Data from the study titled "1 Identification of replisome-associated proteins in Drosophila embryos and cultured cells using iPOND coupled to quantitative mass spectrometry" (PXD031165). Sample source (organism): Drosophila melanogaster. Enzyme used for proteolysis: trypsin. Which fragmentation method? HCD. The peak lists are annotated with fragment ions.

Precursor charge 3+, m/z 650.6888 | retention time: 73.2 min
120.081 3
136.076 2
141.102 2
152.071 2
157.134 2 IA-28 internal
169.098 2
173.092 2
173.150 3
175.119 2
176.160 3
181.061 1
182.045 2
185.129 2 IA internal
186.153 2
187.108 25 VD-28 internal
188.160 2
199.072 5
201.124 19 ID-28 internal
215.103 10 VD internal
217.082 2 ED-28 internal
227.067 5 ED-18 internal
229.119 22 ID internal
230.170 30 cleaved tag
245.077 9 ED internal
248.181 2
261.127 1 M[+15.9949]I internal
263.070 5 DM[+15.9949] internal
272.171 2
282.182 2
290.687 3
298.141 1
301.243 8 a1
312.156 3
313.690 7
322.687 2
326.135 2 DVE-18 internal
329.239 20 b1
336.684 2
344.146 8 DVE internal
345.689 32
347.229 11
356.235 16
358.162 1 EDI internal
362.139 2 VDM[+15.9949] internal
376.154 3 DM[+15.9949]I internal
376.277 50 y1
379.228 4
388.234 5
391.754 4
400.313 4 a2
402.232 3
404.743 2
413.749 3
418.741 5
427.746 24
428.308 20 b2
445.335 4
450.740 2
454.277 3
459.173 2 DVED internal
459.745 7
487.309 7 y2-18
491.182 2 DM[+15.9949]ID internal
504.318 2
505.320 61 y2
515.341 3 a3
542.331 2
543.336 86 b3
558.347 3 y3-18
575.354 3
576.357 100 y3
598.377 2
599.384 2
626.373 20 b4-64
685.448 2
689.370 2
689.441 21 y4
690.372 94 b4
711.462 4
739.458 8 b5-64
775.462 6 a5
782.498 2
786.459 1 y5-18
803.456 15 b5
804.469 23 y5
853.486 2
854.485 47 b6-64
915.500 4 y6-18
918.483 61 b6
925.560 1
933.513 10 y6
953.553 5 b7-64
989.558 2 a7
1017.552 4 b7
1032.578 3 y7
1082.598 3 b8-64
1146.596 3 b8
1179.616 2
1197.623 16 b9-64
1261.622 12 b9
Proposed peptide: [+229.1629]-VVDM[+15.9949]IDVEDIAEK[+229.1629]
Confidence: 99%
Matched intensity: 81% | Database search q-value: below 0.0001 | Protein: CDGSH iron-sulfur domain protein (Cisd, Q9VAM6) | Taxon: Drosophila melanogaster